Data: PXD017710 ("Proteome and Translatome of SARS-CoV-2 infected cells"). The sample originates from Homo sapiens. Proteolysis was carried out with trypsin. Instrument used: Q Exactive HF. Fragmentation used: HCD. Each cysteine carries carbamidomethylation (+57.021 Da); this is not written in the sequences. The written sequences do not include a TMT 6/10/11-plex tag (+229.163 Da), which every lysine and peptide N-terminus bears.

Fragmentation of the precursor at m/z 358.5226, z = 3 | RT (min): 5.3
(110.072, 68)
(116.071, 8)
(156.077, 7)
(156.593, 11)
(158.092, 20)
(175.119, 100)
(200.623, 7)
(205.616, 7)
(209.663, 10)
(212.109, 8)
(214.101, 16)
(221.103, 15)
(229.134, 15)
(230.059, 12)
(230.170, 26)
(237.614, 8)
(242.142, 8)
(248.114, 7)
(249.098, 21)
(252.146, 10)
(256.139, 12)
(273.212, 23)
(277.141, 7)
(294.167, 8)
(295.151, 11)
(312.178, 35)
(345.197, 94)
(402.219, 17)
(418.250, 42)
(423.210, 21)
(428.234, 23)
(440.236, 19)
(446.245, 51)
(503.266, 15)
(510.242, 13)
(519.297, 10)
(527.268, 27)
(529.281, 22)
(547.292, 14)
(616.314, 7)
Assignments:
175.119,y(1) +R
312.178,y(2) +H
156.593,y(2)++
440.236,y(3) +Q
527.268,y(4) +S
345.197,b(1) +D
446.245,b(2) +T
547.292,b(3) +T
158.092,y(1)-NH3
294.167,y(2)-H2O
295.151,y(2)-NH3
423.210,y(3)-NH3
212.109,y(3)-NH3++
510.242,y(4)-NH3
428.234,b(2)-H2O
529.281,b(3)-H2O
616.314,b(4)-H2O
418.250,a(2)
519.297,a(3)
110.072,immonium H
230.170,whole tag
Putative peptide: DTTSQHR
Probability correct: 99%
Mods: only the fixed ones
Error: -0.4 ppm
Intensity explained: 74%
Cleavages seen: 6 of 6
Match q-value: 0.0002
Neutral mass: 1072.546 Da
Residues whose order the peaks leave open: none